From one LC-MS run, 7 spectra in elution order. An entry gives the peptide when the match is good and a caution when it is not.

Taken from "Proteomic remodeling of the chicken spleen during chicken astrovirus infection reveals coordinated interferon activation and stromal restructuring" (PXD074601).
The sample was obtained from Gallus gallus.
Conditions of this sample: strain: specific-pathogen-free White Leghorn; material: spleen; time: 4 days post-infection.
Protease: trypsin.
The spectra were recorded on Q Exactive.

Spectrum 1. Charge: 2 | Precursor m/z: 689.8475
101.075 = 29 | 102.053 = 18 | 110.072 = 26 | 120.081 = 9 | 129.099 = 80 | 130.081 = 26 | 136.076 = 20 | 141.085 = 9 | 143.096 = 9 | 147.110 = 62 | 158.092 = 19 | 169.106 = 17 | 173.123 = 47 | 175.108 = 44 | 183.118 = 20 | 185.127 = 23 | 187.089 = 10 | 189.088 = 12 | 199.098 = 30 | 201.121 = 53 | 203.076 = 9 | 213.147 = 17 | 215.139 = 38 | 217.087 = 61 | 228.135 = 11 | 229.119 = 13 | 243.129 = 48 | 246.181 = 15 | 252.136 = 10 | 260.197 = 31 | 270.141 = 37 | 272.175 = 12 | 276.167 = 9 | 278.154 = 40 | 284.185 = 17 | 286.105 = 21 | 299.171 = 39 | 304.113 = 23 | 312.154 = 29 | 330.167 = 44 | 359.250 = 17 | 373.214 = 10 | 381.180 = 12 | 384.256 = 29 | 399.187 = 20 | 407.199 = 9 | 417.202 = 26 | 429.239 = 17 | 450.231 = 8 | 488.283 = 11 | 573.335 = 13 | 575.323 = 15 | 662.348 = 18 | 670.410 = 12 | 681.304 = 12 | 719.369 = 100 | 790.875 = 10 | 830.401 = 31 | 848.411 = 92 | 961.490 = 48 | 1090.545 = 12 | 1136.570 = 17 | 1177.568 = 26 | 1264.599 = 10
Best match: LSSELEGSSNQVK picked at isotope +1
Match probability: 99%
Modifications: none
Elemental formula: C56H96N16O24
Explained intensity: 42%
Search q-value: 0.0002
Protein's organism: Gallus gallus
Ion assignments: {"y7": 719.369, "y8": 848.411, "y1": 147.110, "b2": 201.121, "y9": 961.490, "internal-SEL": 330.167, "b3-H2O": 270.141, "y8-H2O": 830.401, "internal-SEL-H2O": 312.154, "b4": 417.202, "y11": 1177.568, "internal-SSE": 304.113, "internal-SSE-H2O": 286.105, "b4-H2O": 399.187, "y6": 662.348, "y5": 575.323, "y2": 246.181, "y10": 1090.545, "y4": 488.283, "y12": 1264.599}

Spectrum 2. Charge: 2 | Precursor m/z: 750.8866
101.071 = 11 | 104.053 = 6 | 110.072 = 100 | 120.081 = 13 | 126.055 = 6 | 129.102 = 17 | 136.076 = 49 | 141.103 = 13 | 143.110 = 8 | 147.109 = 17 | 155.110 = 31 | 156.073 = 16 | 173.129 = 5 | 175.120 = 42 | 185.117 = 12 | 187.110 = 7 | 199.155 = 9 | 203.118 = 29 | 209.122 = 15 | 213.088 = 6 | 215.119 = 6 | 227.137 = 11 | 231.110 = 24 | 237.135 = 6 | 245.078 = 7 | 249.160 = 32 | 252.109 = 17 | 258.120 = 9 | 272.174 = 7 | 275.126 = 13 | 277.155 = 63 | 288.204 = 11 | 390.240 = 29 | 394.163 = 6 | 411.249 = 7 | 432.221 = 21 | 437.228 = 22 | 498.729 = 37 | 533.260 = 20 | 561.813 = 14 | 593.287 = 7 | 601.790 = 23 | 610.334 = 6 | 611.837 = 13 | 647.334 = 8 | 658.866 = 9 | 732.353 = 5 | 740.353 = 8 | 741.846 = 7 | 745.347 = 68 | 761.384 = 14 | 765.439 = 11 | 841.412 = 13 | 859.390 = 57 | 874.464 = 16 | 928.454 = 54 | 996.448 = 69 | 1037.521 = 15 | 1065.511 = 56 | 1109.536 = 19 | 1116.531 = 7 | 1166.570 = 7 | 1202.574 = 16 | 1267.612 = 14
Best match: YLLIHNPTDQER picked at isotope +2
Match probability: 99%
Modifications: none
Elemental formula: C66H103N19O21
Explained intensity: 47%
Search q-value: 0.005
Protein's organism: Gallus gallus
Ion assignments: {"Imm-H": 110.072, "y8": 996.448, "y6": 745.347, "b2": 277.155, "y7": 859.390, "Imm-Y": 136.076, "y1": 175.120, "y8++": 498.729, "a2": 249.160, "b3": 390.240, "y3": 432.221, "y9": 1109.536, "internal-HN": 252.109, "Imm-Q": 101.071}

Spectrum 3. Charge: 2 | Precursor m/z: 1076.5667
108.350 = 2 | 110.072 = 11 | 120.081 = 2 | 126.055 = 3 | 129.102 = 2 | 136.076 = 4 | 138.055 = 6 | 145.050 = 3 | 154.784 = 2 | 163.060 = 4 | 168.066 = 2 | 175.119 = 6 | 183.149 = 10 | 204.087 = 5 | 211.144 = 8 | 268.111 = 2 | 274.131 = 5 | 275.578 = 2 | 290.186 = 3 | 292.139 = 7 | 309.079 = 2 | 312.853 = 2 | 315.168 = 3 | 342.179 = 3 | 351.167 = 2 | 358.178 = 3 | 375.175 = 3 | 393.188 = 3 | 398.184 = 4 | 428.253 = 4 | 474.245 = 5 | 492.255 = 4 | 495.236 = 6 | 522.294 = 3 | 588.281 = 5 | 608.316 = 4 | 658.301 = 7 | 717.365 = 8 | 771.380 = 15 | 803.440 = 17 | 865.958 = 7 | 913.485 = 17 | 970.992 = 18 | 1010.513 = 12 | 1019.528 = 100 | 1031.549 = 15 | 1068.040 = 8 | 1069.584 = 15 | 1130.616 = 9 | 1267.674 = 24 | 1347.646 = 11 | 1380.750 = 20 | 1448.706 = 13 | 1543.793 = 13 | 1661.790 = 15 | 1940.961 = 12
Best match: IPPYHYIHVLDLNSNVTR picked at isotope +1
Match probability: 99%
Modifications: none
Elemental formula: C99H151N27O27
Explained intensity: 60%
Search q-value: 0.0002
Ion assignments: {"y17++": 1019.528, "y11": 1267.674, "y12": 1380.750, "y16++": 970.992, "y7": 803.440, "b6": 771.380, "y9": 1031.549, "y17-H2O++": 1010.513, "Imm-H": 110.072, "a2": 183.149, "y10": 1130.616, "b2": 211.144, "internal-PPYHY": 658.301, "y1": 175.119, "internal-PPYH": 495.236, "b5": 608.316, "Imm-Y": 136.076, "internal-PYH": 398.184, "internal-PPY": 358.178, "b3-H2O": 290.186, "internal-LNS": 315.168}

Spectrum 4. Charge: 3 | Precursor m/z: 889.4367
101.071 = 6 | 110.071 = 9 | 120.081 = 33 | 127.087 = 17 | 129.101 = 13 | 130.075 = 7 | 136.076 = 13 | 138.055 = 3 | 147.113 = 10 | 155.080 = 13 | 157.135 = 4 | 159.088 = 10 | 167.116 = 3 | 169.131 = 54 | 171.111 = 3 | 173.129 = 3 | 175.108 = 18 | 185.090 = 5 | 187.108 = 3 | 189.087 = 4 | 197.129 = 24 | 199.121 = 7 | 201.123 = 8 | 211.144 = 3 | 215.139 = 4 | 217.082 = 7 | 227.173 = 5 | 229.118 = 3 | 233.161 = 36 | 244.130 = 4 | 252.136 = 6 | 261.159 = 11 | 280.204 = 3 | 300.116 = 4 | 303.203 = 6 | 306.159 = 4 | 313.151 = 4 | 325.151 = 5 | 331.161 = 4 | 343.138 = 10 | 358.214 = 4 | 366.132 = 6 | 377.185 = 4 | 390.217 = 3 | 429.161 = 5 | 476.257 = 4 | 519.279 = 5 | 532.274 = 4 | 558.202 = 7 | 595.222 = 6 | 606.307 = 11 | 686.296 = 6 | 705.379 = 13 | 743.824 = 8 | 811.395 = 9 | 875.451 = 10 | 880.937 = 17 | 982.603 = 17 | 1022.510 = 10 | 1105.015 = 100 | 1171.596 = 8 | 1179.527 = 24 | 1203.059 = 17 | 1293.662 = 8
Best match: FIPVPSDEEKDDGITMSVVSSEGVK picked at isotope +1
Match probability: 45%
Lower-ranked matches: FLPVPSDEEKDDGITMSVVSSEGVK picked at isotope +1 (45%)
The sequence fits with Ile and with Leu.
Ion assignments, taking the likeliest candidate: {"y21++": 1105.015, "a2": 233.161, "Imm-F": 120.081, "y23++": 1203.059, "y1-H2O": 129.101, "y7": 705.379, "b2": 261.159, "y6": 606.307, "y10": 1022.510, "y1": 147.113, "y13": 1293.662, "internal-PSDEE": 558.202, "y3": 303.203, "internal-PSDEEK": 686.296, "y5": 519.279, "internal-PSDE": 429.161, "b3": 358.214}

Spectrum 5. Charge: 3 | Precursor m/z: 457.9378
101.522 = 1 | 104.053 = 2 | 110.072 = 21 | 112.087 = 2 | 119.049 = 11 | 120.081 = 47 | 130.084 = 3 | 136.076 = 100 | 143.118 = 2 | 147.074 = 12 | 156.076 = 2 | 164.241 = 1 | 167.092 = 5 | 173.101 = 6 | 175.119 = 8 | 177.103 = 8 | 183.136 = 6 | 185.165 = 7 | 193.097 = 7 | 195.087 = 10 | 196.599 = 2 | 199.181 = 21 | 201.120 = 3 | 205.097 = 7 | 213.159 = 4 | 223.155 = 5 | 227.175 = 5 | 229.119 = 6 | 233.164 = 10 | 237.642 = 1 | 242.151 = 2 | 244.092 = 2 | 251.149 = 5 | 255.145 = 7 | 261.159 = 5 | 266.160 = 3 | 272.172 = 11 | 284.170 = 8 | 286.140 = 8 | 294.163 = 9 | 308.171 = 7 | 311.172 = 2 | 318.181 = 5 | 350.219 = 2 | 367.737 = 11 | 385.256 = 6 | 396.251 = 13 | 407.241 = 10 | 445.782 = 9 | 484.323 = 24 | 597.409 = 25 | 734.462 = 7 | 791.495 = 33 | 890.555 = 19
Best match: YGFIVGHIVIPR picked at isotope +1
Match probability: 99%
Modifications: none
Elemental formula: C67H103N17O14
Explained intensity: 79%
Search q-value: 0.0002
Ion assignments: {"Imm-Y": 136.076, "Imm-F": 120.081, "y7": 791.495, "y5": 597.409, "y4": 484.323, "Imm-H": 110.072, "y8": 890.555, "y7++": 396.251, "y2": 272.172, "y6++": 367.737, "internal-FI-CO": 233.164, "internal-GH": 195.087, "internal-IVGH": 407.241, "y8++": 445.782, "y1": 175.119, "internal-GF-CO": 177.103, "y6": 734.462, "internal-IV-CO": 185.165, "internal-GF": 205.097, "a2": 193.097, "y2-NH3": 255.145, "internal-GHI": 308.171, "y3": 385.256, "internal-GFI": 318.181, "internal-HI-CO": 223.155, "internal-HI": 251.149, "internal-FI": 261.159, "internal-GH-CO": 167.092, "internal-IV": 213.159, "internal-HIV": 350.219, "Imm-R-NH3": 112.087}

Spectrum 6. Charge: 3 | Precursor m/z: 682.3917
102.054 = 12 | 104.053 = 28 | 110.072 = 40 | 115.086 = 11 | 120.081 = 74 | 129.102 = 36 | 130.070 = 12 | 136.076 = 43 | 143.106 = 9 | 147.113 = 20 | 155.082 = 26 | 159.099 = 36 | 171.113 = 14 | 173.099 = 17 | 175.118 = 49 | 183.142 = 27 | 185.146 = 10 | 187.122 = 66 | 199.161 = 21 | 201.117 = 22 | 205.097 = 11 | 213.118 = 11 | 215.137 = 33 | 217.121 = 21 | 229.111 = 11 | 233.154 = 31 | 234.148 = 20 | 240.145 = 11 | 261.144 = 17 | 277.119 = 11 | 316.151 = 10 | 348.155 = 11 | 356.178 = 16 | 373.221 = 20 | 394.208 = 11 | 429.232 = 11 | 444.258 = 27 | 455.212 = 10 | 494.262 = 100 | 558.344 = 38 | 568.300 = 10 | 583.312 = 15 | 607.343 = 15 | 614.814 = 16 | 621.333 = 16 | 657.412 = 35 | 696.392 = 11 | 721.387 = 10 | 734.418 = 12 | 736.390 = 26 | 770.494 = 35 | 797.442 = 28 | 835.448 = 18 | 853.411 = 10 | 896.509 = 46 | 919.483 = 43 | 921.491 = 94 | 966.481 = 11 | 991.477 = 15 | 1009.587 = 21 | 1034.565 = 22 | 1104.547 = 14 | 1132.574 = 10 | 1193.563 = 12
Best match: TIVKPEEVLLSVEIPYSK picked at isotope +1
Match probability: 99%
Modifications: none
Elemental formula: C95H158N20O29
Explained intensity: 32%
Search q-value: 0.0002
Protein's organism: Gallus gallus
Ion assignments: {"y4": 494.262, "b8": 896.509, "Imm-Y": 136.076, "y1-H2O": 129.102, "b2": 215.137, "b7": 797.442, "y6": 736.390, "y2-NH3": 217.121, "b9": 1009.587, "y2": 234.148, "y1": 147.113, "y7": 835.448, "y5": 607.343, "Imm-E": 102.054, "internal-LSVE": 429.232, "internal-PYS": 348.155, "internal-PEEVL": 568.300, "internal-SVE": 316.151, "internal-PEEV": 455.212}

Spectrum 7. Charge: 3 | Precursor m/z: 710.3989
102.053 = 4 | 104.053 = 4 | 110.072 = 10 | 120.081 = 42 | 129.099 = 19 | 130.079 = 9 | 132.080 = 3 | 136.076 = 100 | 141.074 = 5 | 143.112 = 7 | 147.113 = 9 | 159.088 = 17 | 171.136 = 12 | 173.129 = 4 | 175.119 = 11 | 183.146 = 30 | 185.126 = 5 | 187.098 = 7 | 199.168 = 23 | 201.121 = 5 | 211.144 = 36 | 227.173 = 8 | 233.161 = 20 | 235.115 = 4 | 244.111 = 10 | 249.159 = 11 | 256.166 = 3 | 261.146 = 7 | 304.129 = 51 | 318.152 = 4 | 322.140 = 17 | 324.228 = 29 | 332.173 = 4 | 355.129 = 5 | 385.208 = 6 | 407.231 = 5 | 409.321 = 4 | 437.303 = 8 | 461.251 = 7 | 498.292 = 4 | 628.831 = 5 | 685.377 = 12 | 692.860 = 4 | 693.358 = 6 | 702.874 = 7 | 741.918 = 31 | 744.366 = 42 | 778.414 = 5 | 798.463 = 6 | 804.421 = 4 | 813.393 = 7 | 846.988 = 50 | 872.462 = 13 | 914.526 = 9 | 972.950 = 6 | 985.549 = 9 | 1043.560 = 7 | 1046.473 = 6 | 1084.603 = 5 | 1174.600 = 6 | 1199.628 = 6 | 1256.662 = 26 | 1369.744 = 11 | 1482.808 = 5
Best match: GTYIPILIGDVLKPGEWGAK picked at isotope +2
Match probability: 99%
Modifications: none
Elemental formula: C101H159N23O27
Explained intensity: 56%
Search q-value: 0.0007
Ion assignments: {"Imm-Y": 136.076, "b3-H2O": 304.129, "y16++": 846.988, "y7": 744.366, "internal-IP": 211.144, "y14++": 741.918, "internal-IPI": 324.228, "y12": 1256.662, "b3": 322.140, "y8": 872.462, "y13++": 685.377, "y13": 1369.744, "y1": 147.113, "y9": 985.549, "internal-IL": 227.173, "y4": 461.251, "y11": 1199.628, "internal-IGDV": 385.208, "y15++": 798.463, "y10": 1084.603, "y12++": 628.831, "y2-NH3": 201.121}